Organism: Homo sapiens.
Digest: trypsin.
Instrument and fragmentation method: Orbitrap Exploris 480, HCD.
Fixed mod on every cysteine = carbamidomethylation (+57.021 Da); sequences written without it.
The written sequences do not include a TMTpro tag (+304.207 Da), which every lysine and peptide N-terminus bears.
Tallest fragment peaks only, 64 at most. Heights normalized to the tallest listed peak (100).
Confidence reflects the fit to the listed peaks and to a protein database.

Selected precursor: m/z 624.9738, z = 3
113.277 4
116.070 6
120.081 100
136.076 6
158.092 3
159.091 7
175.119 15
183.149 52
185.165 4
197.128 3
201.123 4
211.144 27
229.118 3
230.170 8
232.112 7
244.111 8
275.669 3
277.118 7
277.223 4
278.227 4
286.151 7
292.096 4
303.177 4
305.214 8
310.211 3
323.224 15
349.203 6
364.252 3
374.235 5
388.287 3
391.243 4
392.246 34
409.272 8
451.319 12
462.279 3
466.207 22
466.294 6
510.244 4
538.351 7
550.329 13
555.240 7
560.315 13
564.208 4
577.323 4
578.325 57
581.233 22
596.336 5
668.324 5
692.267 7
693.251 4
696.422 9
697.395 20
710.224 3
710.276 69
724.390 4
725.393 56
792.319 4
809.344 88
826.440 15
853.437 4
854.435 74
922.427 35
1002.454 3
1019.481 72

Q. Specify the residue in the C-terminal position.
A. R, that is, arginine.

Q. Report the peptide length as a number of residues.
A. It has 12 residues.

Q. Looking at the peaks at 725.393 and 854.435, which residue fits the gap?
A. A gap of 129.042 fits glutamate (E), residue mass 129.043.

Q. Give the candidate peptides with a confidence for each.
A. SWFEPLVEDM[Dioxidation]QR (prob. 90%)

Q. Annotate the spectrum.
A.
imm. F 120.081
y1-NH3 158.092
imm. W 159.091
y1 175.119
int PL-CO 183.149
int VE-CO 201.123
int PL 211.144
int VE 229.118
int FE 277.118
y2-NH3 286.151
int M[Dioxidation]Q 292.096
y2 303.177
tag ion 305.214
int PLV 310.211
a1 364.252
b1 392.246
y3 466.207
y8²⁺ 510.244
a2 550.329
b2-H2O 560.315
y4-NH3 564.208
b2 578.325
y4 581.233
y5-H2O 692.267
y5-NH3 693.251
a3 697.395
y5 710.276
b3 725.393
y6-NH3 792.319
y6 809.344
a4 826.440
b4 854.435
y7 922.427
y8-NH3 1002.454
y8 1019.481

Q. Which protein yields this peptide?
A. Apolipoprotein E (APOE, P02649), residues 281 to 292.

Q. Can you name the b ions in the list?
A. b1, b2, b3 and b4.

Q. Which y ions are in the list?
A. y1, y2, y3, y4, y5, y6, y7 and y8.